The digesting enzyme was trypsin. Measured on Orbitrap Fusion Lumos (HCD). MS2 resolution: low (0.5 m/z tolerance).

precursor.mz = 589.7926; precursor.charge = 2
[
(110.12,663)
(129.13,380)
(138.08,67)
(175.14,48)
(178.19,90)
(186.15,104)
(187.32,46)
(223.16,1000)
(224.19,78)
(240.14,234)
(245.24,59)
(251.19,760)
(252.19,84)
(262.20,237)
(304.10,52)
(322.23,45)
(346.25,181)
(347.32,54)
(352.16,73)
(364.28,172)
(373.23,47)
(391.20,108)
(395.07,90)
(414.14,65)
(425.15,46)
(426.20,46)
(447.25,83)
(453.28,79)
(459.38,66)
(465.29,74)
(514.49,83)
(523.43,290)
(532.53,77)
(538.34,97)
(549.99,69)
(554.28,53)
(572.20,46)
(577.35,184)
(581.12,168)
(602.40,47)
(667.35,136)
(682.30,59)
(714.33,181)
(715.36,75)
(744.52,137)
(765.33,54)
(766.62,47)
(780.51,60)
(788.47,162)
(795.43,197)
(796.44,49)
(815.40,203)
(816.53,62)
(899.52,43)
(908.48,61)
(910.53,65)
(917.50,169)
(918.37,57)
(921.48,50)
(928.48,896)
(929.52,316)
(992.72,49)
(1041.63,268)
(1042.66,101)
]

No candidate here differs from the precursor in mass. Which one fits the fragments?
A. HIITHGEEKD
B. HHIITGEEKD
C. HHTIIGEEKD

Candidate A. The b and y ion matches total 16 for A, 10 for B and 10 for C.

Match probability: 99%
Explained peaks: a2 223.16, y2-NH3 245.24, b2 251.19, y2 262.20, b3-H2O 346.25, b3 364.28, y3-H2O 373.23, y3 391.20, b4-H2O 447.25, b4 465.29, b9^2+ 523.43, y5 577.35, p-H2O^2+ 581.12, b5 602.40, y6 714.33, y6 isotope 715.36, b7 788.47, y7 815.40, y7 isotope 816.53, b8-H2O 899.52, y8-H2O 910.53, b8 917.50, b8 isotope 918.37, y8 928.48, y8 isotope 929.52, y9 1041.63, y9 isotope 1042.66